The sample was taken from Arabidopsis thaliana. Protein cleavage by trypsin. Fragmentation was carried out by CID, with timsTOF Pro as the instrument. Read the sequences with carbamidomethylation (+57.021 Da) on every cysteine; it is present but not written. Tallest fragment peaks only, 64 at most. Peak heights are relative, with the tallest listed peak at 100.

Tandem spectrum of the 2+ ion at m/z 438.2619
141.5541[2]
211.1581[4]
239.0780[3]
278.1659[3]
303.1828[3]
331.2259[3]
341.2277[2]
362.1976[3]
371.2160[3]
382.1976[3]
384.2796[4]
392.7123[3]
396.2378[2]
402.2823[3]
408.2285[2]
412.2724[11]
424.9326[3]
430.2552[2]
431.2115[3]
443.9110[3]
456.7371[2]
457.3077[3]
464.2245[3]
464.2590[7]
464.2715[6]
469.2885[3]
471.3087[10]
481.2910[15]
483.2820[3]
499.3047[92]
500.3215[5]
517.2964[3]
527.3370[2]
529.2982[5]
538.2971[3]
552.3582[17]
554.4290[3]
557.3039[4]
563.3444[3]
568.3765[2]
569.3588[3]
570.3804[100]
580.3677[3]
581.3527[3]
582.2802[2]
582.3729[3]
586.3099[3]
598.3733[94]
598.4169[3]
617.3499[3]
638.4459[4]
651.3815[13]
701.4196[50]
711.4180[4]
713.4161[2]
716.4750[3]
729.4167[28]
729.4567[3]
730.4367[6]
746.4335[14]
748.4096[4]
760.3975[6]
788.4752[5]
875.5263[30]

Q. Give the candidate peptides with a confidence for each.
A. RLAASVMK
Certainty: 0.99

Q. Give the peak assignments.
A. y4 = 464.2590; b4 = 412.2724; b5 +S = 499.3047; b6 +V = 598.3733; b7 +M = 729.4167; b5-H2O = 481.2910; b6-H2O = 580.3677; b6-NH3 = 581.3527; a5 = 471.3087; a6 = 570.3804; a7 = 701.4196; precursor = 875.5263

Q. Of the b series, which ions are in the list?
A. b4, b5, b6 and b7.